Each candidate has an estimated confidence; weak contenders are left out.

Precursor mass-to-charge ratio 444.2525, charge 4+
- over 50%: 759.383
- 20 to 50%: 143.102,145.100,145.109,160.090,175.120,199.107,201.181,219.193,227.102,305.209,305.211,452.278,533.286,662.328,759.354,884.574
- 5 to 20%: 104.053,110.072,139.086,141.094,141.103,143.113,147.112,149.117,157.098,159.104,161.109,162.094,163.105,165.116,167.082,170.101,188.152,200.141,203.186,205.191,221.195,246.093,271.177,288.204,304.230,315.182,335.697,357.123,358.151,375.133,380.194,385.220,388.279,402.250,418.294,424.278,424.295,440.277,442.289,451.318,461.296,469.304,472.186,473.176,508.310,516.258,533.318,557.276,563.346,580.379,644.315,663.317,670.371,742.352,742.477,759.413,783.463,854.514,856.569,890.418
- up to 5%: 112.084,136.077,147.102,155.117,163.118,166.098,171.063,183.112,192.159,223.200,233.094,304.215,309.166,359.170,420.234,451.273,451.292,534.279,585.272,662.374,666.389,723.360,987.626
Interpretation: (itraq8)-FK(itraq8)MPEMNIR (confident, 99%)
Modified residues: an iTRAQ 8-plex tag on the N-terminus and an iTRAQ 8-plex tag on K2
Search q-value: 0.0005
Protein: AHNAK nucleoprotein (Ahnak, E9Q616)
Position in protein: 805-813
Neutral mass: 1772.981 Da
Order not fixed by the main ion series: none
Fragment annotation: 104.05 -> Imm-M; 175.12 -> y1; 271.18 -> y2-NH3; 288.20 -> y2; 305.21 -> tag ion; 357.12 -> internal EMN-H2O; 375.13 -> internal EMN; 380.19 -> y6^2; 385.22 -> y3-NH3; 402.25 -> y3; 424.28 -> a1; 452.28 -> b1; 472.19 -> internal PEMN; 508.31 -> b3^2; 516.26 -> y4-NH3; 533.29 -> y4; 585.27 -> internal PEMNI; 644.32 -> y5-H2O; 662.33 -> y5; 742.35 -> y6-NH3; 759.38 -> y6; 884.57 -> b2; 890.42 -> y7; 987.63 -> a3

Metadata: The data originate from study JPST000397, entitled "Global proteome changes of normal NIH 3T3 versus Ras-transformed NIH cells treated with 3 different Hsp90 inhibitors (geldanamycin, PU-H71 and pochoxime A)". This sample is of Mus musculus origin. The sample: material: cultured fibroblast cells; time: 24 h treatment; medium: DMEM with 10% fetal bovine serum; mixed in run: normal NIH-3T3 and Ras-transformed NIH-3T3 cells treated with vehicle (DMSO), geldanamycin, PU-H71 or pochoxime A. The peptides result from digestion with trypsin. Mass spectrometer: TripleTOF 5600.